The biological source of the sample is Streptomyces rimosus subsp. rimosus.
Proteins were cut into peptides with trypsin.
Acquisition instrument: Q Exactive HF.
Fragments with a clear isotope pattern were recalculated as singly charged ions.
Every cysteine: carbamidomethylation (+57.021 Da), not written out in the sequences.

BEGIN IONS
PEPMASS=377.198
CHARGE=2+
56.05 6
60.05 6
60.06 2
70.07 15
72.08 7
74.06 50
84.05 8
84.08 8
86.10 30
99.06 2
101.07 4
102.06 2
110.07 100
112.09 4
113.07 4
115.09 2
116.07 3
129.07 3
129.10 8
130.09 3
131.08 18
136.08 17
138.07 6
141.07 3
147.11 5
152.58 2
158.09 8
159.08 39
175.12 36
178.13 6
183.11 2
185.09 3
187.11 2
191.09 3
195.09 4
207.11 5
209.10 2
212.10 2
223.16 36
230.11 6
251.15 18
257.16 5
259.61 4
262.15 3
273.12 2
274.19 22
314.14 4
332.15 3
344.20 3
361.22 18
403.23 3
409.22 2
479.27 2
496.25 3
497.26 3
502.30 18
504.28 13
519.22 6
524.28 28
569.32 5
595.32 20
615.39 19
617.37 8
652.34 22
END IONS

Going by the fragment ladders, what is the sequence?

Neutral precursor mass: 752.381 Da, from m/z 377.198 at charge 2+.

y series | from C-terminus | start H2O + H+ (19.018):
y1 175.12: +156.10 = R
y2 274.19: +99.07 = V
y3 361.22: +87.03 = S
y4 524.28: +163.06 = Y
y5 595.32: +71.04 = A
y6 652.34: +57.02 = G
Interval from the last y ion to the full peptide (MH+): 101.05 = T

Beginning at a proton (1.007), read the b ions from the N-terminus:
b2 159.08: +158.07 = a gap that could be A + S, or G + T
b3 230.11: +71.03 = A

The spectrum matches TGAYSVR, whose calculated mass is 752.382 Da.

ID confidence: 0.99
Explained peaks: a1 74.06, b2 159.08, y1 175.12, y4 524.28, y6 652.34, y2 274.19, y5 595.32, a2 131.08, y3 361.22, Imm-Y 136.08, y1-17 158.09, Imm-V 72.08, b3 230.11, Imm-S 60.05, y2-17 257.16, Imm-R-17 112.09, internal GA-28 101.07, internal GA 129.07, y3-17 344.20, b2-18 141.07, b3-18 212.10, internal SV 187.11